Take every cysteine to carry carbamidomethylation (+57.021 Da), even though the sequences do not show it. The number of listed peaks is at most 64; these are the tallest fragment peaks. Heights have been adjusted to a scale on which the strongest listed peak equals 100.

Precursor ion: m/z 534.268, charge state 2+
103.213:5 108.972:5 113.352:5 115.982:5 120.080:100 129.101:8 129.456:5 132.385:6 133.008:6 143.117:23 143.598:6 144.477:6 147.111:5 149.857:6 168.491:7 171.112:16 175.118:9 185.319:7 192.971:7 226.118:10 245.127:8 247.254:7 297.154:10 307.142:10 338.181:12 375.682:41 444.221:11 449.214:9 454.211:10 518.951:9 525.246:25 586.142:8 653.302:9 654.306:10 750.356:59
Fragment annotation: 120.080 = imm F, 750.356 = y6, 375.682 = y6++, 525.246 = y4, 143.117 = a2, 171.112 = b2, 444.221 = internal-FPQA, 226.118 = internal-PQ, 297.154 = internal-PQA, 454.211 = y3, 307.142 = y2, 653.302 = y5, 449.214 = y7++, 129.101 = y1-H2O, 245.127 = internal-FP, 147.111 = y1
Top hit: GLFPQAFCK
Probability correct: 0.99
Chemical formula: C50H74N12O12S
Monoisotopic mass: 1066.5270 Da
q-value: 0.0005
Order taken from the database: G1-L2

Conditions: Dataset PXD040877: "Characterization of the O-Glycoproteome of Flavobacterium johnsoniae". Material from Flavobacterium johnsoniae UW101 was analysed. The sample: strain: UW101; material: soluble fraction; extract: SDS-PAGE gel bands, trypsin digest. The proteins underwent trypsin digestion. The spectra were recorded on Orbitrap Fusion Lumos.